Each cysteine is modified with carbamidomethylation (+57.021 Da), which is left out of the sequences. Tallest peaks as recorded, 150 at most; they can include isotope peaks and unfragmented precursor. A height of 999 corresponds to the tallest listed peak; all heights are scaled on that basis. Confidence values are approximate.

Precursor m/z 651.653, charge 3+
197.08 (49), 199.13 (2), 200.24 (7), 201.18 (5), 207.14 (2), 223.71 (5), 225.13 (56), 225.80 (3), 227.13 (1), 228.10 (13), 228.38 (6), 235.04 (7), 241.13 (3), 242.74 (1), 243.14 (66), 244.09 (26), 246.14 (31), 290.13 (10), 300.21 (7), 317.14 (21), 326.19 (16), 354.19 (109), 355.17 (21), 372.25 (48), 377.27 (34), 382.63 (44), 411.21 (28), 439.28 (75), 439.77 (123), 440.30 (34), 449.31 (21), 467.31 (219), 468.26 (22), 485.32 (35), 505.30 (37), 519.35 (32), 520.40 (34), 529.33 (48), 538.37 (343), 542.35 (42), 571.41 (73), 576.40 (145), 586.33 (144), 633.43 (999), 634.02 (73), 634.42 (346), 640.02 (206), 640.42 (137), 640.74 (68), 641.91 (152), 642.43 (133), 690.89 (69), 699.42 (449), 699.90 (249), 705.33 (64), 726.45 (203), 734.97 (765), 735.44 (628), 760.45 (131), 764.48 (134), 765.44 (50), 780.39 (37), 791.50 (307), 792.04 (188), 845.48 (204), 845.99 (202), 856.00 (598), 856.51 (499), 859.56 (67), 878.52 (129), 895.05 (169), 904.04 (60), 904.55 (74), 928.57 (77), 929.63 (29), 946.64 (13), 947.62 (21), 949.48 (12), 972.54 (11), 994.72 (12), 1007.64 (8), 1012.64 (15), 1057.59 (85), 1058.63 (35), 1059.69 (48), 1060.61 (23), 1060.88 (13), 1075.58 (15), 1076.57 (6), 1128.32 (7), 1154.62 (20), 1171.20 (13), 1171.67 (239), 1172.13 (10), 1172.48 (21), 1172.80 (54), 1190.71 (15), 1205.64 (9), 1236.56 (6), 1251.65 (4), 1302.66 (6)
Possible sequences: {"EIELADKFENMGAQMVK": "high"}
Modifications: none; Calculated monoisotopic mass: 1951.9383 Da; Protein match: Chaperonin GroEL (groEL, A0A1E7YW66); Residues: 59-75; Protein's organism: Acidithiobacillus caldus; Residues whose order the peaks leave open: E1-I2, F8-E9, V16-K17
Interpreted peaks: 225.13 (b2-H2O+) | 243.14 (b2+) | 246.14 (y2+) | 354.19 (b3-H2O+) | 355.17 (b3-H2O+ isotope) | 372.25 (b3+) | 377.27 (y3+) | 439.77 (y8++) | 467.31 (b4-H2O+) | 468.26 (b4-H2O+ isotope) | 485.32 (b4+) | 505.30 (y4+) | 538.37 (b9++) | 576.40 (y5+) | 586.33 (b10-H2O++) | 633.43 (y6+) | 641.91 (y11++) | 699.42 (y12++) | 734.97 (y13++) | 764.48 (y7+) | 765.44 (y7+ isotope) | 791.50 (y14++) | 845.48 (b15-H2O++) | 856.00 (y15++) | 878.52 (y8+) | 895.05 (b16-H2O++) | 928.57 (b8-H2O+) | 929.63 (b8-H2O+ isotope) | 1057.59 (b9-H2O+) | 1058.63 (b9-H2O+ isotope) | 1154.62 (y10+) | 1171.67 (b10-H2O+)

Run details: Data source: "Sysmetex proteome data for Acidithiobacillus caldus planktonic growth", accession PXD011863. The sample originates from Acidithiobacillus caldus. The sample: material: planktonic cells. The protein sample was treated with trypsin for digestion. The instrument used was LTQ Orbitrap Elite. Fragments were measured at unit resolution, so match them within 0.5 m/z.